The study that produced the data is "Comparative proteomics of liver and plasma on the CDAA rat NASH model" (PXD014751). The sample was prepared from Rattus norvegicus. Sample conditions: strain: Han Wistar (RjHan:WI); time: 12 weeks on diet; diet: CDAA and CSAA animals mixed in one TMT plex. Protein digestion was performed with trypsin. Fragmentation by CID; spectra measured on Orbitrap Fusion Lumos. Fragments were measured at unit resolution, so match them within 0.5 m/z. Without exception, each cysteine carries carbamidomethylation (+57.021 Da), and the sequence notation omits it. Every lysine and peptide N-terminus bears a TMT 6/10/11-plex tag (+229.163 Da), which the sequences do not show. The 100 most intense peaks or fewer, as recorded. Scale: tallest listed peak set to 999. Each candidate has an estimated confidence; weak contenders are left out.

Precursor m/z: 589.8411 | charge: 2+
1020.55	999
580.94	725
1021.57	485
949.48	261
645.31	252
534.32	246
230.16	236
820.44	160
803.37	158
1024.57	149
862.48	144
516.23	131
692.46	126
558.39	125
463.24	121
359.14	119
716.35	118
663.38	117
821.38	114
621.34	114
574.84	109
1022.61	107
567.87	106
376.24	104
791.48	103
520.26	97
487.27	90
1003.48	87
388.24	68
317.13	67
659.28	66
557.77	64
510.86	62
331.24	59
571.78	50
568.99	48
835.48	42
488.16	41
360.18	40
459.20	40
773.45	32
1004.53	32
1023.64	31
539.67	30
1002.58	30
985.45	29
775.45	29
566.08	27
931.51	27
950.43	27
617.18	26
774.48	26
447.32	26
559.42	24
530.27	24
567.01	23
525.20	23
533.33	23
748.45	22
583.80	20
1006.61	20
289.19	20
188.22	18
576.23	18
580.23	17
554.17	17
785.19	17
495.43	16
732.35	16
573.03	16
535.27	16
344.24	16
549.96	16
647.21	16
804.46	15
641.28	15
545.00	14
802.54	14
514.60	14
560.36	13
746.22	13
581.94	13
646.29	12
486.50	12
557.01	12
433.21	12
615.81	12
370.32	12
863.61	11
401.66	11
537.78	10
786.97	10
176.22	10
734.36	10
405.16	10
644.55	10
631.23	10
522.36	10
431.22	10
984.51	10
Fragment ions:
y1 +K 376.24
y2 +S 463.24
y3 +G 520.26
y4 +T 621.34
y5 +A 692.46
y6 +Q 820.44
b1 +E 359.14
b2 +Q 487.27
b3 +A 558.39
b4 +T 659.28
b5 +G 716.35
b6 +S 803.37
a1 331.24
a2 459.20
a3 530.27
a6 775.45
prec-H2O^2 580.94
b1+i 360.18
b3+i 559.42
b6+i 804.46
Likeliest peptide: EQATGSK
Match confidence: 99%
Modifications: only the fixed ones | Formula: C44[13C]8H89N11[15N]2O17 | Backbone bonds with an ion: 6 of 6 | Protein's organism: Rattus norvegicus | Residues the ladder does not order: none